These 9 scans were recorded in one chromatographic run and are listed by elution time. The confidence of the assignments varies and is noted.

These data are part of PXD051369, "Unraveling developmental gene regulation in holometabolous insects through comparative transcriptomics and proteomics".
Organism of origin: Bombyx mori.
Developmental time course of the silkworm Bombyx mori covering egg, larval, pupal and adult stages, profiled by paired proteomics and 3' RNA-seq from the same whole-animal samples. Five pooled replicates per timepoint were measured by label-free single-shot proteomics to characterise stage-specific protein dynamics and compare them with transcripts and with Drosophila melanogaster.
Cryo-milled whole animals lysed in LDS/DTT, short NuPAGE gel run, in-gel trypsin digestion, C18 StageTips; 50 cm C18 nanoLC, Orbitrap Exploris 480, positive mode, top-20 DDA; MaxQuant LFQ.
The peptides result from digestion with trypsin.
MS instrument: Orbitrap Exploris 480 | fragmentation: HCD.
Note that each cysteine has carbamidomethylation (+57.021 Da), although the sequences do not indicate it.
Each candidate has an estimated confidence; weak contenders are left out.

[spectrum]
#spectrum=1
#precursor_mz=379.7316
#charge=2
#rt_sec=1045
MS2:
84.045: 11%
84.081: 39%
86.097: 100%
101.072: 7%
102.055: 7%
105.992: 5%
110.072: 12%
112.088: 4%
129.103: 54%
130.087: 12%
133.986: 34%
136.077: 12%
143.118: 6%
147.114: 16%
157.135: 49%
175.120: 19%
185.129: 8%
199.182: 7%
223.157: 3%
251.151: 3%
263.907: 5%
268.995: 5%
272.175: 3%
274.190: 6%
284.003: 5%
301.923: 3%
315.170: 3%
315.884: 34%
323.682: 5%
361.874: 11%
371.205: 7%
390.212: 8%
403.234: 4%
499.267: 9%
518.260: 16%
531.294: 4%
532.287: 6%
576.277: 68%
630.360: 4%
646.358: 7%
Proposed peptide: AGKNQLK
Match confidence: tentative, 40%
Alternative assignments: other (tentative, 60%)
Observed mass: 757.449 Da
Annotated peaks: 84.045 (Q-NH3 immonium), 84.081 (K-NH3 immonium), 86.097 (L/I immonium), 101.072 (a2), 129.103 (y1-H2O), 130.087 (y1-NH3), 147.114 (y1), 371.205 (b4), 499.267 (b5)

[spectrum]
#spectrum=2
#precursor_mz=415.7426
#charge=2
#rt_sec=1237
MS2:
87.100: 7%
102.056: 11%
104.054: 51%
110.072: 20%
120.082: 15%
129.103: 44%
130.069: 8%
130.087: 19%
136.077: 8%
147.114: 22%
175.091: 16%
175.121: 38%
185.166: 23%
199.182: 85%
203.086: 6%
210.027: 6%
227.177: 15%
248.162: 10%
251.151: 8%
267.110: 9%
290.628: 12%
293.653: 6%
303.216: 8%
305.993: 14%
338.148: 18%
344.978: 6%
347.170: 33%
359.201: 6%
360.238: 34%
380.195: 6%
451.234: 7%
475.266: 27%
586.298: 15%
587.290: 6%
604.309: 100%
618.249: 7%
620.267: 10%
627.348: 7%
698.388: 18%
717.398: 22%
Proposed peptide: LIEDGKR
Match confidence: fairly confident, 95%
Intensity explained: 47% | Observed mass: 829.471 Da | Stretches of unproven order: none
Annotated peaks: 102.056 (E immonium), 175.121 (y1), 199.182 (a2), 227.177 (b2), 293.653 (y5-H2O++), 303.216 (y2), 359.201 (y6++), 360.238 (y3), 475.266 (y4), 586.298 (y5-H2O), 604.309 (y5), 717.398 (y6)

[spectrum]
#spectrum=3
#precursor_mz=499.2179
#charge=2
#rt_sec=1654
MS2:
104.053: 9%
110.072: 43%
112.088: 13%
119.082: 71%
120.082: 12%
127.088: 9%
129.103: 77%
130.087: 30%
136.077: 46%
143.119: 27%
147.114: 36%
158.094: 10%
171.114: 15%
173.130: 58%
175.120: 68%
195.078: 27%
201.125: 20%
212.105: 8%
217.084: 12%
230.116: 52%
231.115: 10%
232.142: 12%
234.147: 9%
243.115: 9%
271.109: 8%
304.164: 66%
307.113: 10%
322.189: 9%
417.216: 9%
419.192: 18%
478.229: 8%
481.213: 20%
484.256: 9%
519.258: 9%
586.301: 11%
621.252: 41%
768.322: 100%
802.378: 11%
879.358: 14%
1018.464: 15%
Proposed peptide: TQFSDDER
Match confidence: fairly confident, 90%
Intensity explained: 39% | Observed mass: 996.421 Da | Stretches of unproven order: T1-Q2, S4-D5
Annotated peaks: 112.088 (R-NH3 immonium), 120.082 (F immonium), 158.094 (y1-NH3), 175.120 (y1), 212.105 (b2-H2O), 230.116 (b2), 304.164 (y2), 419.192 (y3), 621.252 (y5), 768.322 (y6), 879.358 (y7-NH3)

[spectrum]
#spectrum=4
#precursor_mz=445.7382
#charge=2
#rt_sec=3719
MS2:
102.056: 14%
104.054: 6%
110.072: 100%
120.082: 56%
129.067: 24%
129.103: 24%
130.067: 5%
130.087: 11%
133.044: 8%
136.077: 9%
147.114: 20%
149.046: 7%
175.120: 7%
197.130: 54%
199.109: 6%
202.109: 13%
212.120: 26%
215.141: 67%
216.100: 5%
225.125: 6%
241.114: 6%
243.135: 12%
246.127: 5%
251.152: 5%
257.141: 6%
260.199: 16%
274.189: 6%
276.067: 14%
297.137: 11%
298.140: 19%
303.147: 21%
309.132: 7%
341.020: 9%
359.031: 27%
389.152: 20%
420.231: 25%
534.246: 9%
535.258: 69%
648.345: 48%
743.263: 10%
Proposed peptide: EIIDCLK
Match confidence: fairly confident, 95%
Intensity explained: 42% | Observed mass: 889.462 Da | Stretches of unproven order: E1-I2
Annotated peaks: 102.056 (a1), 129.103 (y1-H2O), 130.087 (y1-NH3), 133.044 (C(cam) immonium), 147.114 (y1), 215.141 (a2), 225.125 (b2-H2O), 243.135 (b2), 260.199 (y2), 389.152 (internal IDC), 420.231 (y3), 535.258 (y4), 648.345 (y5)

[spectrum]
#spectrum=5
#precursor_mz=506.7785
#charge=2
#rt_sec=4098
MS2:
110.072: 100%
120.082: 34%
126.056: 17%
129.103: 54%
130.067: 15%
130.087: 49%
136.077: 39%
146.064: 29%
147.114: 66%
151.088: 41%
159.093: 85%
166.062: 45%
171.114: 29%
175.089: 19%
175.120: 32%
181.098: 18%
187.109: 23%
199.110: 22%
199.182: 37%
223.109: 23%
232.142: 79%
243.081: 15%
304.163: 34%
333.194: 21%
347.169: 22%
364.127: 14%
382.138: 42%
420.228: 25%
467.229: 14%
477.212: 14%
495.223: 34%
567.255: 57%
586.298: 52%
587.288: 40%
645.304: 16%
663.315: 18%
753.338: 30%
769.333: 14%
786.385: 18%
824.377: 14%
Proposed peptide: none found
Observed mass: 1011.542 Da

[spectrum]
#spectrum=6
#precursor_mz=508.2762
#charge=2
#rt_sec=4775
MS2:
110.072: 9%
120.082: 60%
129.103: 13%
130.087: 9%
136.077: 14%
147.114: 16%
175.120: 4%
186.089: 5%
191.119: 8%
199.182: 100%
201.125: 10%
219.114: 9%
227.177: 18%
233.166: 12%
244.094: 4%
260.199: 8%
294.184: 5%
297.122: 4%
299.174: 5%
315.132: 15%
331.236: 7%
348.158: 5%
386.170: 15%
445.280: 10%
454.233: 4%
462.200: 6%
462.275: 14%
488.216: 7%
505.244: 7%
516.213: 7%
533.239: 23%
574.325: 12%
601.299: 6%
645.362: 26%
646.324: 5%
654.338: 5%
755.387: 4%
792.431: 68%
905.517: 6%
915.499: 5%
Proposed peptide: none found
Observed mass: 1014.538 Da

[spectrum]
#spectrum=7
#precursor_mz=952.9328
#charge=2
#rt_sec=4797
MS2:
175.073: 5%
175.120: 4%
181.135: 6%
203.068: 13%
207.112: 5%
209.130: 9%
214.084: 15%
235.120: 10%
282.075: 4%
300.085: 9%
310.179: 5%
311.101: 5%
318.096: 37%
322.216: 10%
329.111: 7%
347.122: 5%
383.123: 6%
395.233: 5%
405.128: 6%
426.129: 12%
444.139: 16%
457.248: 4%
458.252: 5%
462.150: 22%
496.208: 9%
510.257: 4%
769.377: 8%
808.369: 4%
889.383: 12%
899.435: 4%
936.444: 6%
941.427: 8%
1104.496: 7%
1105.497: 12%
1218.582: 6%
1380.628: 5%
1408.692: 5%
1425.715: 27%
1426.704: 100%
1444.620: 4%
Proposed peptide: no peptide assigned
Observed mass: 1903.851 Da

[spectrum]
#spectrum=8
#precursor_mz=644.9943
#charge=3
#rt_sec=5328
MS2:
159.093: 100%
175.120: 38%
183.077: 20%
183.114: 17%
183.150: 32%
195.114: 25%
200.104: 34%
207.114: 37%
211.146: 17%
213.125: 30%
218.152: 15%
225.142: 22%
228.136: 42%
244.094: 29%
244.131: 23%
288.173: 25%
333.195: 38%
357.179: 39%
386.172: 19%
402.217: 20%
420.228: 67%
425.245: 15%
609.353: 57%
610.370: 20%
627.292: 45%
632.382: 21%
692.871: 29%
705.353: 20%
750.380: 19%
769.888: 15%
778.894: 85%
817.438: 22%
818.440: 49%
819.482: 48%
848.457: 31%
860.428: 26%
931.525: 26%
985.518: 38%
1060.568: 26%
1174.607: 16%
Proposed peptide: no confident match
Observed mass: 1931.961 Da

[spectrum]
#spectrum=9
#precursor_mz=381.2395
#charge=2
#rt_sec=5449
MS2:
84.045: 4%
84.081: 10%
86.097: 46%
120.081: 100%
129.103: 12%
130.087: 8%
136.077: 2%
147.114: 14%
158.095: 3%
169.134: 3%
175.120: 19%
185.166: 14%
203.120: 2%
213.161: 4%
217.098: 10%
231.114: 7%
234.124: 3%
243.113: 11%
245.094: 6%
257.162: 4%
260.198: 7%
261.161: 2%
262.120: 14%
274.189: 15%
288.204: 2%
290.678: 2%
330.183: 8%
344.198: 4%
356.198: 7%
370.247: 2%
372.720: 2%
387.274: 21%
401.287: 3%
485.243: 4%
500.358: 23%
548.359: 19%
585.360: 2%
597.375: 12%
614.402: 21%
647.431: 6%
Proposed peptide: none found
Observed mass: 760.464 Da